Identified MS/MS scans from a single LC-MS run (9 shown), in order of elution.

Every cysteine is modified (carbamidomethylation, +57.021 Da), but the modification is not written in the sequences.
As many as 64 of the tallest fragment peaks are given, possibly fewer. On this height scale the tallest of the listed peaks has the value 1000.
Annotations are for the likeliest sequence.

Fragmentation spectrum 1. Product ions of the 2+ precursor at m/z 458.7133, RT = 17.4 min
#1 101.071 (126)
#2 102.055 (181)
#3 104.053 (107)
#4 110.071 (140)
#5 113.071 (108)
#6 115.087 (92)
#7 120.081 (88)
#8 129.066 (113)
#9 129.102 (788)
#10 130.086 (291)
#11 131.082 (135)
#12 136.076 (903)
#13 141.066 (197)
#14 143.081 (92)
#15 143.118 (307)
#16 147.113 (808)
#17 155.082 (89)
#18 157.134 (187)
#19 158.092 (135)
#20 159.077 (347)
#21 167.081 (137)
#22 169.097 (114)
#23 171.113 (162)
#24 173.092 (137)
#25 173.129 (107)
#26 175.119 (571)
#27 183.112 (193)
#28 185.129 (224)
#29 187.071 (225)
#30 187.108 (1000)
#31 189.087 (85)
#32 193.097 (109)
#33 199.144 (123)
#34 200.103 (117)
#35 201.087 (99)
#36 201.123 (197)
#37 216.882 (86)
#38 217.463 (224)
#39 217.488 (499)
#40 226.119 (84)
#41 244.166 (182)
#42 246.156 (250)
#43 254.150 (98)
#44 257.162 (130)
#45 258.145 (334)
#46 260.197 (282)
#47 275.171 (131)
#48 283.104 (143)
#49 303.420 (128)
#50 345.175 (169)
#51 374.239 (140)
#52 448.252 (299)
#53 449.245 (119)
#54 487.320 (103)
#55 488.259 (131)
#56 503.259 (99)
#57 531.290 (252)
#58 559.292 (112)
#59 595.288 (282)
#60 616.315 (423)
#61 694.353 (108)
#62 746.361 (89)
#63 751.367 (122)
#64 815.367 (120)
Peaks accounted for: 175.119: y1, 448.252: y4, 595.288: y5, 815.367: y7, 159.077: b2, 158.092: y1-NH3, 257.162: y2-NH3, 531.290: y5-CH4SO, 694.353: y6-CH4SO, 141.066: b2-H2O, 131.082: a2, 104.053: immonium M, 136.076: immonium Y
What it could be:
  TGYM[+15.9949]SSVR	firm
Molecular formula: C37H61N11O14S
Calculated mass: 915.4120 Da
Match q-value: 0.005
Order not fixed by the main ion series: S5-V7

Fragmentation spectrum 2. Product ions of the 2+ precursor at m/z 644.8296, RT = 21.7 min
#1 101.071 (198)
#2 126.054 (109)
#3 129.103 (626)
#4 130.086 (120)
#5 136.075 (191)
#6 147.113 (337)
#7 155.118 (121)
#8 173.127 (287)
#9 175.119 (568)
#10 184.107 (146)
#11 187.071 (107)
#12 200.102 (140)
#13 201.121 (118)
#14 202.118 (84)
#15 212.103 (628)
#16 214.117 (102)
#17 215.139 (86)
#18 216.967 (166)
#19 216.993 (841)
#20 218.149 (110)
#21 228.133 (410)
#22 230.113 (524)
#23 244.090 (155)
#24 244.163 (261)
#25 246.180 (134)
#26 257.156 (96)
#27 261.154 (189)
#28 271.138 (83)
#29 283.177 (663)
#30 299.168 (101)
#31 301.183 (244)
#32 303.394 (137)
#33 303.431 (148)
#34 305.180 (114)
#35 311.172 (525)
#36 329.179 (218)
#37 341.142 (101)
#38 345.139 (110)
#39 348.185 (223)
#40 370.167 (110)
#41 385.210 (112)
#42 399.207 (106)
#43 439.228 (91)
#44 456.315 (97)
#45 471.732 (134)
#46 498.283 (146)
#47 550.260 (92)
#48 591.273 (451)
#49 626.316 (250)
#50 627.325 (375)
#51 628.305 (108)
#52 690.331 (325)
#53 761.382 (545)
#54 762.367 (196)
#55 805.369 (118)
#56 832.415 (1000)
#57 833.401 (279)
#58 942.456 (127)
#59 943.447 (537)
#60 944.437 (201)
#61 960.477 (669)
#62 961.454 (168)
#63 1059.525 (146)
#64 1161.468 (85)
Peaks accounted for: 147.113: y1, 261.154: y2, 348.185: y3, 591.273: y5, 690.331: y6, 761.382: y7, 832.415: y8, 960.477: y9, 1059.525: y10, 230.113: b3, 329.179: b4, 129.103: y1-H2O, 130.086: y1-NH3, 942.456: y9-H2O, 943.447: y9-NH3, 471.732: y9-H2O++, 212.103: b3-H2O, 311.172: b4-H2O, 439.228: b5-H2O, 101.071: a2, 202.118: a3, 173.127: int(TV-CO), 200.102: int(QA), 201.121: int(TV), 214.117: int(VN), 228.133: int(VQ), 271.138: int(QAA)
What it could be:
  AGTVQAAVNESNK	firm
Molecular formula: C52H89N17O21
Calculated mass: 1287.6419 Da
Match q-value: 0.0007
Order not fixed by the main ion series: A1-T3, N9-E10

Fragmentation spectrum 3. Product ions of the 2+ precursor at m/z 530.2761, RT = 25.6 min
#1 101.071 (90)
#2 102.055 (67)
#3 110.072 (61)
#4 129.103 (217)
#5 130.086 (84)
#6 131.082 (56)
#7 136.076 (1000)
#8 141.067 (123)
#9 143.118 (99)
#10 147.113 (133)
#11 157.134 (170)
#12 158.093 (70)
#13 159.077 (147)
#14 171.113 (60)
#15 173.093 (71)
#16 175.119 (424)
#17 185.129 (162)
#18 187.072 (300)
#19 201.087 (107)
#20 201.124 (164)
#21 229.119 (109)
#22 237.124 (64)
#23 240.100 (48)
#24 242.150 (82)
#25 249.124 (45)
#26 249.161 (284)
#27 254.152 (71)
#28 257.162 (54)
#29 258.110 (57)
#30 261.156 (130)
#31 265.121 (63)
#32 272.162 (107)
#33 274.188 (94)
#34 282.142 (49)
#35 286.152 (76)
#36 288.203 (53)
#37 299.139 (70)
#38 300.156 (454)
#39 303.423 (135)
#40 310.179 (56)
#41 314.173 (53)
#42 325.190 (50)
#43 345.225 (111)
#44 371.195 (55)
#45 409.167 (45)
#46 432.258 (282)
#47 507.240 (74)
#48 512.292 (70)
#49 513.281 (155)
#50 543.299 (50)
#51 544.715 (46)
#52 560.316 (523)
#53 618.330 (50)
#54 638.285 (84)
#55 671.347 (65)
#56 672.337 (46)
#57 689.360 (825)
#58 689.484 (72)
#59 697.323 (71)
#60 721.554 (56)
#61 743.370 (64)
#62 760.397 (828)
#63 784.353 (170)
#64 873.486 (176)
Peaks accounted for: 175.119: y1, 274.188: y2, 345.225: y3, 432.258: y4, 560.316: y5, 689.360: y6, 760.397: y7, 873.486: y8, 187.072: b2, 300.156: b3, 371.195: b4, 158.093: y1-NH3, 257.162: y2-NH3, 671.347: y6-H2O, 672.337: y6-NH3, 743.370: y7-NH3, 282.142: b3-H2O, 697.323: b7-H2O, 159.077: a2, 272.162: a3, 143.118: int(AV-CO), 157.134: int(LA-CO), 171.113: int(AV), 173.093: int(AE-CO), 185.129: int(LA), 201.087: int(AE), 201.124: int(DL-CO), 229.119: int(DL), 240.100: int(EQ-H2O), 258.110: int(EQ), 314.173: int(LAE), 101.071: immonium Q, 102.055: immonium E
What it could be:
  ADLAEQSAVR	firm
Molecular formula: C43H74N14O17
Calculated mass: 1058.5356 Da
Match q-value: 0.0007
Order not fixed by the main ion series: A1-D2

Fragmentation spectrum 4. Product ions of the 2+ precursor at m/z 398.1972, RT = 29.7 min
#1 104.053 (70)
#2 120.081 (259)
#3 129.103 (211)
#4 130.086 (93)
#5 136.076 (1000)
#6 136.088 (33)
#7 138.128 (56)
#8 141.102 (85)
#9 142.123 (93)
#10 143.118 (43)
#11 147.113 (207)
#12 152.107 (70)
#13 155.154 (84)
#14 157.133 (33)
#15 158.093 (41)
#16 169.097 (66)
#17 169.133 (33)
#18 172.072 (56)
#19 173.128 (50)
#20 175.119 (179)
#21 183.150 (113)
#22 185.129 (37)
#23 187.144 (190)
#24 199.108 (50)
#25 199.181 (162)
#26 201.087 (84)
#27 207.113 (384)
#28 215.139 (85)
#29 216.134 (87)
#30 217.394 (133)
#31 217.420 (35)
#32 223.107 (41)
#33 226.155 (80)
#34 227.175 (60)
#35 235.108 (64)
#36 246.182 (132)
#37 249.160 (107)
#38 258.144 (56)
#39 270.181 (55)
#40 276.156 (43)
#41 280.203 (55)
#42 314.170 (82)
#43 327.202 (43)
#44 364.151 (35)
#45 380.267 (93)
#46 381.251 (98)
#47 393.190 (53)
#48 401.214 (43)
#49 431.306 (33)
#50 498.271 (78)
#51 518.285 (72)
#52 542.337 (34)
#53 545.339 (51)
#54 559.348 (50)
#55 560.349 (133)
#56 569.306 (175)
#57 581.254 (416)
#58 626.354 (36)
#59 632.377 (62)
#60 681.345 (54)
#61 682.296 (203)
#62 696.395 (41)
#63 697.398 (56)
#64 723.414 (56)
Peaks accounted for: 175.119: y1, 393.190: y3, 581.254: y5, 682.296: y6, 215.139: b2, 158.093: y1-NH3, 187.144: a2, 104.053: immonium M
What it could be:
  LTGMSMR	good
Molecular formula: C31H58N10O10S2
Calculated mass: 794.3779 Da
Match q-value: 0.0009
Order not fixed by the main ion series: G3-M4, S5-M6

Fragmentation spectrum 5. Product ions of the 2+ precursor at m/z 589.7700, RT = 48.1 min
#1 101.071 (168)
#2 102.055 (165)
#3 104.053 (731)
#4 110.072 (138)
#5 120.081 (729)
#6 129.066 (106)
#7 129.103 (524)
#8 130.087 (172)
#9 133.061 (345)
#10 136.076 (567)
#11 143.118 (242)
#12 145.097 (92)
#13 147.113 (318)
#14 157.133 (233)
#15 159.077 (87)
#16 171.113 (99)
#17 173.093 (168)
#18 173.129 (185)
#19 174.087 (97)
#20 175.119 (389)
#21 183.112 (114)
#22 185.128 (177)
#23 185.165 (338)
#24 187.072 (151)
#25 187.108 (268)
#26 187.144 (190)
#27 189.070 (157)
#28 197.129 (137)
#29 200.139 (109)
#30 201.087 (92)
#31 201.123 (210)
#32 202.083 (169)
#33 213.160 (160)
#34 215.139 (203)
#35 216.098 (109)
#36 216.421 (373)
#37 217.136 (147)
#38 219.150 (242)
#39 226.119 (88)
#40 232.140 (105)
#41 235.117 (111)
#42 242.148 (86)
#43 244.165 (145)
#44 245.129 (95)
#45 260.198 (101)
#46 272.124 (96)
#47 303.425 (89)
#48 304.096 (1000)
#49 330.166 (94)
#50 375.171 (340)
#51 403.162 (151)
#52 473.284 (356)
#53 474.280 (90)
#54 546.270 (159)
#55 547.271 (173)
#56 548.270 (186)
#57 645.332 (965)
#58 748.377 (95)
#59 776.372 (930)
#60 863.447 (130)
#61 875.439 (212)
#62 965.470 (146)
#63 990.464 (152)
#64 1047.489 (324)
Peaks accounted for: 175.119: y1, 232.140: y2, 473.284: y4, 645.332: y6, 776.372: y7, 875.439: y8, 990.464: y9, 1047.489: y10, 189.070: b2, 304.096: b3, 403.162: b4, 375.171: a4, 272.124: int(GDV), 101.071: immonium Q, 104.053: immonium M
What it could be:
  MGDVMGDLQGR	firm
Molecular formula: C46H79N15O17S2
Calculated mass: 1177.5220 Da
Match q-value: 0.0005
Order not fixed by the main ion series: G6-D7, L8-Q9

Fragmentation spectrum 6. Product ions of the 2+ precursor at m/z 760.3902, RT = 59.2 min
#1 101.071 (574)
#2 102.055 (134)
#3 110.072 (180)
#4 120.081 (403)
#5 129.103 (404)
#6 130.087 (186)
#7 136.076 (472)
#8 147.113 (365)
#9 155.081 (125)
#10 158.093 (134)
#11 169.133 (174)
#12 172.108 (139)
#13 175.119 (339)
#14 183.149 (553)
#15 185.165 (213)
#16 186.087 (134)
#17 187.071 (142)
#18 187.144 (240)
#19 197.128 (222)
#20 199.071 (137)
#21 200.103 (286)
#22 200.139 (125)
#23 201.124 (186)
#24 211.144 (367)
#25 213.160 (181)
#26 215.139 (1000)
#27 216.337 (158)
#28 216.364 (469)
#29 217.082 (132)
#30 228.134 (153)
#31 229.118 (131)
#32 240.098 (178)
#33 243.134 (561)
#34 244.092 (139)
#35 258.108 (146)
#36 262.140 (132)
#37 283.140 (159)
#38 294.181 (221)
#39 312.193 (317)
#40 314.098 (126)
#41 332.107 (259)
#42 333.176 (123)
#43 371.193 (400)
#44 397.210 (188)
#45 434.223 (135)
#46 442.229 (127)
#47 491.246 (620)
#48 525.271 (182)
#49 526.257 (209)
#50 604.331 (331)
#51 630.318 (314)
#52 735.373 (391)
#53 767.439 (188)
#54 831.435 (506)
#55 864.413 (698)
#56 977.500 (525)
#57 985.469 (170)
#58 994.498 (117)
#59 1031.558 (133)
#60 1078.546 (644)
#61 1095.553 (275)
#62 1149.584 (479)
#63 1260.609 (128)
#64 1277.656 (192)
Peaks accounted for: 147.113: y1, 262.140: y2, 333.176: y3, 434.223: y4, 491.246: y5, 604.331: y6, 735.373: y7, 864.413: y8, 977.500: y9, 1078.546: y10, 1149.584: y11, 243.134: b2, 371.193: b3, 442.229: b4, 129.103: y1-H2O, 130.087: y1-NH3, 1260.609: y12-NH3, 630.318: y12-H2O++, 525.271: b5-H2O, 526.257: b5-NH3, 215.139: a2, 172.108: int(QA-CO), 187.071: int(AD), 200.103: int(QA), 240.098: int(EQ-H2O), 258.108: int(EQ), 101.071: immonium Q, 102.055: immonium E
What it could be:
  LEQATIEMLGTADK	firm
Molecular formula: C64H110N16O24S
Calculated mass: 1518.7600 Da
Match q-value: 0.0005
Order not fixed by the main ion series: L1-E2

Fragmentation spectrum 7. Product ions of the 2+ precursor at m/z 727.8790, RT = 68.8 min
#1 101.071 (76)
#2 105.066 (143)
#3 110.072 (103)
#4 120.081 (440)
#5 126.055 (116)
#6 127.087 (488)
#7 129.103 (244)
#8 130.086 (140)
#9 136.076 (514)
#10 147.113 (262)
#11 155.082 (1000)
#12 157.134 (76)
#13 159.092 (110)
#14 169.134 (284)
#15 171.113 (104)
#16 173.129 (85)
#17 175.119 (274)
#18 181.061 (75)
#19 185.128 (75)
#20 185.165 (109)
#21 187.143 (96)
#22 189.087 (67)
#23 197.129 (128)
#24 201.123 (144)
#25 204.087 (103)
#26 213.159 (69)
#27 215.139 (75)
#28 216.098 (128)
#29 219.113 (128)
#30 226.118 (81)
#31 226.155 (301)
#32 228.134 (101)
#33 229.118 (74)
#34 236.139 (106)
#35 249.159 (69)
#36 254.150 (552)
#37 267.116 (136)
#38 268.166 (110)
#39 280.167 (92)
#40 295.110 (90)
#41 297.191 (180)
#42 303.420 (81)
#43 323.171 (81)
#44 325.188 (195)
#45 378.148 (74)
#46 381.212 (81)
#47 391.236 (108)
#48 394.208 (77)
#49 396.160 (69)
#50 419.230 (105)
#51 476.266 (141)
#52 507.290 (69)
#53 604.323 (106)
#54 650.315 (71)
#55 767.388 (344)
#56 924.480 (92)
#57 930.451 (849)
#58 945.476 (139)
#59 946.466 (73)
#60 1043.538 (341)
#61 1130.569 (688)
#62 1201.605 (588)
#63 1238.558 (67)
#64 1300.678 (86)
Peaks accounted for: 175.119: y1, 476.266: y4, 604.323: y5, 767.388: y6, 930.451: y7, 1043.538: y8, 1130.569: y9, 1201.605: y10, 1300.678: y11, 155.082: b2, 254.150: b3, 325.188: b4, 236.139: b3-H2O, 394.208: b5-H2O, 507.290: b6-H2O, 127.087: a2, 226.155: a3, 297.191: a4, 169.134: int(PV-CO), 171.113: int(VA), 173.129: int(SI-CO), 197.129: int(PV), 201.123: int(SI), 268.166: int(PVA), 101.071: immonium Q, 136.076: immonium Y
What it could be:
  GPVASIYYQGLMR	firm
Molecular formula: C66H103N17O18S
Calculated mass: 1453.7388 Da
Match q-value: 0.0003
Order not fixed by the main ion series: G1-P2, G10-M12

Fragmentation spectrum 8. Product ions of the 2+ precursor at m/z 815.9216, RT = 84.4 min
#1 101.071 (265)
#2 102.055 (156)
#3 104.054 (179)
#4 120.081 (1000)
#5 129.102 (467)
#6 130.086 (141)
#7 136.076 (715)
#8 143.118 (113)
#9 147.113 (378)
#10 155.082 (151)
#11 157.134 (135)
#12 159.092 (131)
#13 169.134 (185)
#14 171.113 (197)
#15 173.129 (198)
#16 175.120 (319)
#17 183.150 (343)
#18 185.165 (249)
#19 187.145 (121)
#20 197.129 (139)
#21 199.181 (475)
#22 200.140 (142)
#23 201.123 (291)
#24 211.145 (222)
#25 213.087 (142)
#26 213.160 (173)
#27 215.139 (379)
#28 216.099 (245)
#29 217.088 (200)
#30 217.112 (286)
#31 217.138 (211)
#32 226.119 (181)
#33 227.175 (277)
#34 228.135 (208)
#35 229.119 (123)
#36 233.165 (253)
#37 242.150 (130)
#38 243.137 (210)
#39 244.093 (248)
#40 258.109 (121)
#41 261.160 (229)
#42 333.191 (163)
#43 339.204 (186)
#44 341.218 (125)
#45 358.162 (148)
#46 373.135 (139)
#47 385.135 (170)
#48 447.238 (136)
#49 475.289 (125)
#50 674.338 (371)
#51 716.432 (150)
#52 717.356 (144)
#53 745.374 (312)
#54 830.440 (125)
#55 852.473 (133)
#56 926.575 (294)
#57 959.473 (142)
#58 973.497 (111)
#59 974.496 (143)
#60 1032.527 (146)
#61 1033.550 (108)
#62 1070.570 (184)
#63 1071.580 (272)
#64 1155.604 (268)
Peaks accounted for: 333.191: y2, 447.238: y3, 1032.527: y8, 227.175: b2, 341.218: b3, 674.338: y5-NH3, 199.181: a2, 101.071: immonium Q, 102.055: immonium E, 104.054: immonium M, 159.092: immonium W
What it could be:
  ILNEEVQNMINKW	good
Molecular formula: C72H115N19O22S
Calculated mass: 1629.8185 Da
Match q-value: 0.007
Order not fixed by the main ion series: V6-I10, K12-W13

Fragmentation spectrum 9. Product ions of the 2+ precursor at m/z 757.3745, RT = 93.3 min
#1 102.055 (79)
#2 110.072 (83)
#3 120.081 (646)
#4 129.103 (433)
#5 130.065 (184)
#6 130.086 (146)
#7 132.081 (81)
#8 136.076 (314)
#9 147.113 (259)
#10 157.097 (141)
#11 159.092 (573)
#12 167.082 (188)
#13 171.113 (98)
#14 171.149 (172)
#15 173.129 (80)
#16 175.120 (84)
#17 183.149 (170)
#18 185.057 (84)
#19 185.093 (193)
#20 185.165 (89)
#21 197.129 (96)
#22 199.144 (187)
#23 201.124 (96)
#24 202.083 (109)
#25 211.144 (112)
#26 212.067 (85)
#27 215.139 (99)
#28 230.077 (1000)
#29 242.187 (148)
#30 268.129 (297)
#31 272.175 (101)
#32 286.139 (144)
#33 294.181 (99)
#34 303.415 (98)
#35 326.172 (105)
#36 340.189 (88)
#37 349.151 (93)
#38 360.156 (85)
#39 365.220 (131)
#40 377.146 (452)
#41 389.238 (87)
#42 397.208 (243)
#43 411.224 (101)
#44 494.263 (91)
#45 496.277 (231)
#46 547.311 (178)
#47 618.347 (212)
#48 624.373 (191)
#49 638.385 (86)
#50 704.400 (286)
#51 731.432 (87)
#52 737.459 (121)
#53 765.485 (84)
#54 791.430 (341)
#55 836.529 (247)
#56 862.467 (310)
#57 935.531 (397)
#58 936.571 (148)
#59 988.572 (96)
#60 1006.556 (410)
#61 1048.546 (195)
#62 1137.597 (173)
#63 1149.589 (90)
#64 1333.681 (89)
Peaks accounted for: 147.113: y1, 389.238: y3, 547.311: y5, 618.347: y6, 731.432: y7, 935.531: y9, 1006.556: y10, 1137.597: y11, 230.077: b2, 377.146: b3, 129.103: y1-H2O, 130.086: y1-NH3, 212.067: b2-H2O, 202.083: a2, 349.151: a3, 102.055: immonium E, 120.081: immonium F
What it could be:
  DNFMAGFIAGTLEK	firm
Molecular formula: C68H104N16O21S
Calculated mass: 1512.7283 Da
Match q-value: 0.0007
Order not fixed by the main ion series: D1-N2, G6-F7, G10-T11, L12-E13

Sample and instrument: The digesting enzyme was trypsin. The technique used to fragment the peptides was HCD.